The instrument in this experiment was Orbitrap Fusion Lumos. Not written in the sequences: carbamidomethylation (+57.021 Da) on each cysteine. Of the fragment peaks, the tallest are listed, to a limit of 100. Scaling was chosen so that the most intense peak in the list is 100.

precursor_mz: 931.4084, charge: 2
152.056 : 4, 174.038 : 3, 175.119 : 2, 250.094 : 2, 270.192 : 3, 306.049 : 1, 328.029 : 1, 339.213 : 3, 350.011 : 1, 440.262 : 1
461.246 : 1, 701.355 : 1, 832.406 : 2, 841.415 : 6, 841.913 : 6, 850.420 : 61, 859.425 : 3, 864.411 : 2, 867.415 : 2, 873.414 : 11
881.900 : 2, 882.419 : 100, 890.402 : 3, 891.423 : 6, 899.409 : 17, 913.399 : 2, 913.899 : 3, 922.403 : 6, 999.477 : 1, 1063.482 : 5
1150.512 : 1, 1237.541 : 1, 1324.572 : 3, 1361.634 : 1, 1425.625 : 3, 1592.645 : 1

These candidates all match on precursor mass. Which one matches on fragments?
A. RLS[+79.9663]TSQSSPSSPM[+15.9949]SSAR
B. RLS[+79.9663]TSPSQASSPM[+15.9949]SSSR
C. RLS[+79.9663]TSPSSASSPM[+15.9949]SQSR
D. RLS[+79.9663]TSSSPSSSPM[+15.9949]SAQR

Option: D; peptide: RLS[+79.9663]TSSSPSSSPM[+15.9949]SAQR.

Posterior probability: 0.95
What each peak is:
882.42  precursor-98^2+
899.41  precursor-64^2+
922.40  precursor-18^2+
1063.48  y10
339.21  b3-98
1324.57  y13
270.19  b2
1425.63  y14
175.12  y1
701.36  b7-98
1361.63  y14-64
1150.51  y11
440.26  b4-98
1237.54  y12
461.25  y4
999.48  y10-64